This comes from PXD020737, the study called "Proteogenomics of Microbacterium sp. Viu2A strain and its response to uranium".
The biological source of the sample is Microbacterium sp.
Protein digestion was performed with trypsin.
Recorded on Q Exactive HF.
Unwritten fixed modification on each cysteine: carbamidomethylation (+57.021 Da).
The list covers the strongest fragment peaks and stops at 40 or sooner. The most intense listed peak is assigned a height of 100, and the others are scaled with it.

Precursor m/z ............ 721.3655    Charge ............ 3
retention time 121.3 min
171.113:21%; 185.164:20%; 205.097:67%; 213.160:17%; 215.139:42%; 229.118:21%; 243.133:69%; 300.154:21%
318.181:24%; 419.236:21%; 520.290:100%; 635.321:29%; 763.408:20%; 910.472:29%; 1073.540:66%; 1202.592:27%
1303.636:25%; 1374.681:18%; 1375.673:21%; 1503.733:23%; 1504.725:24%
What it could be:
* FGLELVEATEYFKDTPFR: 99%
Formula: C102H148N22O30
Calculated mass: 2161.0732 Da
Error: +0.7 ppm
Bonds covered: 12 of 17
Measured neutral mass: 2161.075 Da
Order not fixed by the main ion series: F1-G2, E4-V6, P16-R18
Peaks accounted for:
y4 520.290
internal-LE 243.133
b2 205.097
y8 1073.540
internal-LE-CO 215.139
y7 910.472
y5 635.321
y9 1202.592
y10 1303.636
y12 iso1 1504.725
b3 318.181
y12 1503.733
internal-VE 229.118
y3 419.236
internal-GLE 300.154
y11 iso1 1375.673
internal-GL 171.113
y6 763.408
internal-LV-CO 185.164
y11 1374.681
internal-LV 213.160